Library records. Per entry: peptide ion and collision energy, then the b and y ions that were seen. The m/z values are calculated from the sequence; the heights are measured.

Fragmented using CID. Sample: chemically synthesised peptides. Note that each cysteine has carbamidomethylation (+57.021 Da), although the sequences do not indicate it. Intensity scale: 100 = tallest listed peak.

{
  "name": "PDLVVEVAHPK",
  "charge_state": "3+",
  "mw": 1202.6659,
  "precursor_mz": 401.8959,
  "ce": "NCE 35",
  "mz": [147.11, 191.12, 213.09, 226.63, 244.17, 276.17, 326.17, 340.69, 381.22, 390.22, 425.24, 439.76, 452.26, 480.76, 496.30, 524.31, 529.29, 551.33, 553.81, 653.35, 680.37, 752.42, 779.44, 823.46, 878.51],
  "intensity": [10, 3, 26, 25, 49, 54, 38, 14, 29, 33, 97, 19, 100, 49, 54, 72, 7, 97, 32, 72, 40, 9, 10, 6, 1],
  "annotation": ["y1", "y3^2", "b2", "y4^2", "y2", "y5^2", "b3", "y6^2", "y3", "y7^2", "b4", "y8^2", "y4", "b9^2", "y9^2", "b5", "b10^2", "y5", "y10^2", "b6", "y6", "b7", "y7", "b8", "y8"]
}

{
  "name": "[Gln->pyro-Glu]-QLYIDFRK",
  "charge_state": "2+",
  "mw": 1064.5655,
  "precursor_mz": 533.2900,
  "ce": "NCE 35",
  "mz": [225.12, 303.21, 339.70, 388.19, 421.23, 450.28, 501.27, 565.31, 616.30, 678.39, 841.46, 919.47],
  "intensity": [1, 6, 11, 24, 32, 83, 8, 100, 7, 31, 5, 9],
  "annotation": ["b2", "y2", "y5^2", "b3", "y6^2", "y3", "b4", "y4", "b5", "y5", "y6", "b7"]
}

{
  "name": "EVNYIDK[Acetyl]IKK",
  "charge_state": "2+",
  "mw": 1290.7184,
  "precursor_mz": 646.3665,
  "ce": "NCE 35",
  "mz": [229.12, 275.21, 343.16, 388.29, 393.76, 475.29, 506.22, 509.27, 532.31, 558.40, 573.31, 581.85, 619.31, 673.42, 734.34, 786.51, 904.44, 949.57, 1017.53, 1063.61, 1145.62],
  "intensity": [4, 9, 11, 5, 1, 11, 15, 1, 100, 56, 7, 28, 6, 74, 10, 90, 6, 39, 12, 44, 5],
  "annotation": ["b2", "y2", "b3", "y3", "y6^2", "y7^2", "b4", "b8^2", "y8^2", "y4", "b9^2", "y9^2", "b5", "y5", "b6", "y6", "b7", "y7", "b8", "y8", "b9"]
}

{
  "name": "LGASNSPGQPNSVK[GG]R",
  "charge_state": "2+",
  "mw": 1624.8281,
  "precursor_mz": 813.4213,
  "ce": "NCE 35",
  "mz": [329.18, 417.26, 443.22, 516.33, 530.26, 548.80, 592.31, 603.36, 627.31, 649.33, 684.33, 692.85, 717.40, 728.37, 756.88, 909.44, 942.51, 999.53, 1023.49, 1096.59, 1110.52, 1183.62, 1209.59, 1297.66, 1451.72],
  "intensity": [1, 13, 3, 5, 6, 12, 4, 11, 1, 6, 4, 11, 4, 11, 15, 1, 6, 8, 3, 100, 1, 20, 3, 3, 8],
  "annotation": ["b4", "y2", "b5", "y3", "b6", "y9^2", "y10^2", "y4", "b7", "y11^2", "b8", "y12^2", "y5", "y13^2", "y14^2", "b10", "y7", "y8", "b11", "y9", "b12", "y10", "b13", "y11", "b14"]
}

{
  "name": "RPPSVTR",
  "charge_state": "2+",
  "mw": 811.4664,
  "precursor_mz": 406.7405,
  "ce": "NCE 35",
  "mz": [175.12, 254.16, 280.16, 319.68, 328.69, 351.21, 375.24, 537.31, 559.32, 638.36, 656.37],
  "intensity": [38, 19, 5, 76, 86, 10, 10, 19, 33, 38, 100],
  "annotation": ["y1", "b2", "y5^2", "b6^2", "y6^2", "b3", "y3", "b5", "y5", "b6", "y6"]
}

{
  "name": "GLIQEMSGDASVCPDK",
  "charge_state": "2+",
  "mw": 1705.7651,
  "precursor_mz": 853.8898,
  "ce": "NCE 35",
  "mz": [262.14, 284.20, 359.19, 412.26, 446.20, 518.22, 519.22, 541.30, 583.74, 618.29, 648.27, 672.34, 705.32, 712.30, 759.37, 768.84, 776.36, 816.39, 825.38, 891.39, 931.42, 948.41, 1002.46, 1035.44, 1089.49, 1166.48, 1188.56, 1295.52, 1348.59, 1423.58, 1560.67],
  "intensity": [2, 3, 42, 4, 1, 1, 100, 10, 1, 18, 4, 21, 41, 28, 33, 28, 23, 11, 16, 16, 17, 67, 29, 68, 14, 46, 53, 34, 57, 10, 8],
  "annotation": ["y2", "b3", "y3", "b4", "y8^2", "y10^2", "y4", "b5", "y11^2", "y5", "y12^2", "b6", "y6", "y13^2", "b7", "y14^2", "y7", "b8", "y15^2", "y8", "b9", "y9", "b10", "y10", "b11", "y11", "b12", "y12", "b13", "y13", "b15"]
}

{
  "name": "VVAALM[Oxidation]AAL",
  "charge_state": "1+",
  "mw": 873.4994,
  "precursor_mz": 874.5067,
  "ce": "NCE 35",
  "mz": [421.21, 454.30, 534.30, 601.34, 605.33, 672.37, 676.37, 743.41],
  "intensity": [3, 2, 3, 15, 3, 45, 8, 100],
  "annotation": ["y4", "b5", "y5", "b6", "y6", "b7", "y7", "b8"]
}

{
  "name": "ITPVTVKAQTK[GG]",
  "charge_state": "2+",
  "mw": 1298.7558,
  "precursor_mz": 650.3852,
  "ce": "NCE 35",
  "mz": [261.16, 362.20, 411.26, 543.32, 561.30, 593.84, 611.38, 689.39, 739.47, 788.46, 810.51, 889.51, 938.57, 1039.61, 1085.63],
  "intensity": [2, 3, 1, 100, 3, 7, 3, 3, 1, 3, 1, 6, 2, 2, 5],
  "annotation": ["y1", "y2", "b4", "y9^2", "y4", "y10^2", "b6", "y5", "b7", "y6", "b8", "y7", "b9", "b10", "y9"]
}